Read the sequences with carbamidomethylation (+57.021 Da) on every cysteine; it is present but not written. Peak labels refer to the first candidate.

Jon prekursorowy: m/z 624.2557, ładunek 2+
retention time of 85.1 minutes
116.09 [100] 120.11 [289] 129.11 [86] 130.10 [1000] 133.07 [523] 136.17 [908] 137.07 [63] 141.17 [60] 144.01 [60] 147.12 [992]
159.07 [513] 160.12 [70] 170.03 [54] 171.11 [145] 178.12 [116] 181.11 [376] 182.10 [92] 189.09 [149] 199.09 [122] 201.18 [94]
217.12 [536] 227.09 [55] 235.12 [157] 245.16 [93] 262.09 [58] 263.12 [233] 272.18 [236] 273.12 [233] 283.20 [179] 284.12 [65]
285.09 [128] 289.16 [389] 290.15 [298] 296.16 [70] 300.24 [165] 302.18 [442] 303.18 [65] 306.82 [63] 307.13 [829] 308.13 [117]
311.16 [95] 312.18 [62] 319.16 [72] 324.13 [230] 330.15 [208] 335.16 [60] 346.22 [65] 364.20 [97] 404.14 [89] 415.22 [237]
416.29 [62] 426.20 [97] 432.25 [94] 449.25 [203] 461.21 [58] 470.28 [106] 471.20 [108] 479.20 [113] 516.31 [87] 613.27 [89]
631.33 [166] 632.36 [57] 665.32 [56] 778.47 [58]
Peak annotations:
ion	m/z
y(1)+ +Q	147.12
y(2)+ +C	307.13
y(3)+ +Y	470.28
b(2)+ +TD	217.12
b(3)+ +I	330.15
b(4)+ +W	516.31
b(5)+ +D	631.33
b(6)+ +F	778.47
y(1)-H2O+	129.11
y(1)-NH3+	130.10
y(2)-H2O+	289.16
b(2)-H2O+	199.09
b(5)-H2O+	613.27
a(2)+	189.09
a(3)+	302.18
imm(F)	120.11
imm(Y)	136.17
imm(W)	159.07
b(5)+ isotope	632.36
Proposed peptide: TDIWDFYCQ
Confidence: 99%
PTMs: only the fixed ones; Elemental formula: C57H74N12O18S; Calculated monoisotopic mass: 1246.4965 Da; Error: +0.3 ppm; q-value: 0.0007; Neutral mass: 1246.497 Da

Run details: Digestion was done with trypsin. For these spectra the fragmentation method was HCD. The fragment scans are low resolution (about ±0.5 m/z).